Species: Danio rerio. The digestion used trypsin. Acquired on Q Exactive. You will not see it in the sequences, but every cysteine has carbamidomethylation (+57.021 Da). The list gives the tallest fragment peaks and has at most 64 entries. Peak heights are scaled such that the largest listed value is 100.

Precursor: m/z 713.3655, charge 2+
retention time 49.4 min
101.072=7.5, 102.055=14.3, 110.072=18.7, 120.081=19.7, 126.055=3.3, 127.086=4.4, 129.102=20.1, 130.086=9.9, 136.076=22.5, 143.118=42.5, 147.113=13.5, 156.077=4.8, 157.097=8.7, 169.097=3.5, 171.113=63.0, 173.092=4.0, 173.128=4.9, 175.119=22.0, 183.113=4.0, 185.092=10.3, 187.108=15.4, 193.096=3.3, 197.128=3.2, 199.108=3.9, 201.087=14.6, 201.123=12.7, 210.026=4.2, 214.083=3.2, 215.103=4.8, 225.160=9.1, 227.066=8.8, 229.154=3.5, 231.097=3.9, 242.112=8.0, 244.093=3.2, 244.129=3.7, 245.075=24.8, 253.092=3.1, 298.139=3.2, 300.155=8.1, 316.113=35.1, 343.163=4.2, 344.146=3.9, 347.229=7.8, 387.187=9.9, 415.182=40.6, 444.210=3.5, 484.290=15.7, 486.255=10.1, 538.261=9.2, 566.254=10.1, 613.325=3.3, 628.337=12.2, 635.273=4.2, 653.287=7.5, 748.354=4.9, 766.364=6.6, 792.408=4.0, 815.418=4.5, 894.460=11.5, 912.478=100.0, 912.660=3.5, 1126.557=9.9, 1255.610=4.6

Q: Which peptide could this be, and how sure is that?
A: VAEDVPTTEHSLK - 99%

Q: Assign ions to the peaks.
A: y1 at 147.113, y3 at 347.229, y4 at 484.290, y5 at 613.325, y7 at 815.418, y8 at 912.478, y11 at 1255.610, b2 at 171.113, b3 at 300.155, b4 at 415.182, y1-H2O at 129.102, y1-NH3 at 130.086, y8-H2O at 894.460, a2 at 143.118, a4 at 387.187, internal AE-CO at 173.092, internal SL-CO at 173.128, internal SL-H2O at 183.113, internal DV-CO at 187.108, internal VP at 197.128, internal PT at 199.108, internal AE at 201.087, internal SL at 201.123, internal DV at 215.103, internal ED-H2O at 227.066, internal TE at 231.097, internal ED at 245.075, internal AED at 316.113, internal EDV at 344.146, internal PTTEH at 566.254, internal PTTEHS at 653.287, E immonium at 102.055, H immonium at 110.072

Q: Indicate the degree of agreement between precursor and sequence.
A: We calculate m/z 713.3646, so the error is +1.2 ppm.

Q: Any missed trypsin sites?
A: None.